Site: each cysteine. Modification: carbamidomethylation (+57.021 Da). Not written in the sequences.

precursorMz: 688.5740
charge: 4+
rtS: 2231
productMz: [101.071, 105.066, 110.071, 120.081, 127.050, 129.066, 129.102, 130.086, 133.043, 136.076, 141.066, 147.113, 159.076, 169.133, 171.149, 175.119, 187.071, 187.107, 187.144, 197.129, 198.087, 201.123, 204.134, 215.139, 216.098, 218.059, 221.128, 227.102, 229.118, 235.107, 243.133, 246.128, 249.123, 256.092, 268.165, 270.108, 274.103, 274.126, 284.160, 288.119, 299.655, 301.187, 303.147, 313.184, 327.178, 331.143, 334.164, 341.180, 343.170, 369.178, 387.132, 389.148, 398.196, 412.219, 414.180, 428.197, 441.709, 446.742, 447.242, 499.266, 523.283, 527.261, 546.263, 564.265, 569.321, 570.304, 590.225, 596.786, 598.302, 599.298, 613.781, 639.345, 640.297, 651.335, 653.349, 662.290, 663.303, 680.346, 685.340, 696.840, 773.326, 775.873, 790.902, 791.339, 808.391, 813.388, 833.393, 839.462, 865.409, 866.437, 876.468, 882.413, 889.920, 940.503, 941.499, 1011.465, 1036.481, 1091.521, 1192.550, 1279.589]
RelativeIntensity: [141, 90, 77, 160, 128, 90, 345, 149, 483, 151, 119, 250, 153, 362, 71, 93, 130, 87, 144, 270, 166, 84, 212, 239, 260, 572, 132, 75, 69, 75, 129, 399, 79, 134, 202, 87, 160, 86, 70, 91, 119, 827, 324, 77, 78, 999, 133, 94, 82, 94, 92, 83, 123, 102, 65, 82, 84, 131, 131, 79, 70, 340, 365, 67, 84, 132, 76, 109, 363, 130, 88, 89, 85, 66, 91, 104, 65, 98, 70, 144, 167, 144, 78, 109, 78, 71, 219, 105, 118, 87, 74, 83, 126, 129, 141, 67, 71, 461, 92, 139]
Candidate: CGIPVASQCIDGTLSTPECFKEPGK
Assignment confidence: very high
Modifications: only the fixed ones; Calculated mass: 2750.2714 Da; Precursor error: -1.6 ppm; Intensity explained: 68%; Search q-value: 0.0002; Measured neutral mass: 2750.267 Da; Residues whose order the peaks leave open: C1-G2, G12-T13, P17-E18, C19-E22
Assigned peaks: 147.113 (y1), 204.134 (y2), 301.187 (y3), 865.409 (y7), 1091.521 (y9), 546.263 (y9++), 1192.550 (y10), 596.786 (y10++), 398.196 (y10+++), 1279.589 (y11), 640.297 (y11++), 696.840 (y12++), 775.873 (y14++), 833.393 (y15++), 889.920 (y16++), 218.059 (b2), 331.143 (b3), 428.197 (b4), 527.261 (b5), 598.302 (b6), 685.340 (b7), 813.388 (b8), 129.102 (y1-H2O), 130.086 (y1-NH3), 187.107 (y2-NH3), 284.160 (y3-NH3), 412.219 (y4-H2O), 133.043 (a1), 303.147 (a3), 499.266 (a5), 570.304 (a6), 141.066 (int. AS-H2O), 159.076 (int. AS), 169.133 (int. PV-CO), 187.144 (int. TL-CO), 197.129 (int. PV), 198.087 (int. SQ-H2O), 201.123 (int. LS), 215.139 (int. TL), 216.098 (int. SQ), 227.102 (int. PE), 229.118 (int. ID), 256.092 (int. DGT-H2O), 268.165 (int. GIP), 274.103 (int. DGT), 387.132 (int. PEC), 389.148 (int. CID), 791.339 (int. PECFKE), 101.071 (imm(Q)), 120.081 (imm(F))

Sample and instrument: The sample analysed here came from Salmo salar. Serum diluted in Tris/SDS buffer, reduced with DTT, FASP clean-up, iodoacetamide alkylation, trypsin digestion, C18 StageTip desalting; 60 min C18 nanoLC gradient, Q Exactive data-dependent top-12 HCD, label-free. Sample conditions: material: blood serum. Enzymatic digestion was performed using trypsin. Spectra were acquired by HCD fragmentation; the instrument was Q Exactive.